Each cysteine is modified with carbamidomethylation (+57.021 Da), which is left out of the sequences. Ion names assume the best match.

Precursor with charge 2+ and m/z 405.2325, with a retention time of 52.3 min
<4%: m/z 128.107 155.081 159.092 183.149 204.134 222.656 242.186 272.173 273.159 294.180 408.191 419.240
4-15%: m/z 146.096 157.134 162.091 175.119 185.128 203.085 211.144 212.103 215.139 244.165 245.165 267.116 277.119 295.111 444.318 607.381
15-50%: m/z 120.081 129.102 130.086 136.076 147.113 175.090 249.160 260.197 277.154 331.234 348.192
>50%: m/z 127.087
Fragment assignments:
147.11 y1 +K
260.20 y2 +L
331.23 y3 +A
444.32 y4 +I
607.38 y5 +Y
203.09 b2 +AM
129.10 y1-H2O
130.09 y1-NH3
242.19 y2-H2O
175.09 a2
348.19 int(YIA)
136.08 immonium Y
Potential peptides: {"AMYIALK": "99%"}
Matched intensity: 48%; Backbone bonds with an ion: 5 of 6; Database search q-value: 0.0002; Precursor neutral mass: 808.450 Da

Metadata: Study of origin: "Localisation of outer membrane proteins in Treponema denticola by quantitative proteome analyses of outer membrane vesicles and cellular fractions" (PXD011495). The material is from Treponema denticola ATCC 35405. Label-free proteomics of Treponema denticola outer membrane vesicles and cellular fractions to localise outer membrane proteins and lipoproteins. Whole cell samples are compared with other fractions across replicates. Recorded for this sample: strain: ATCC 35405. Peptides were produced with trypsin as the protease. Instrument = Q Exactive.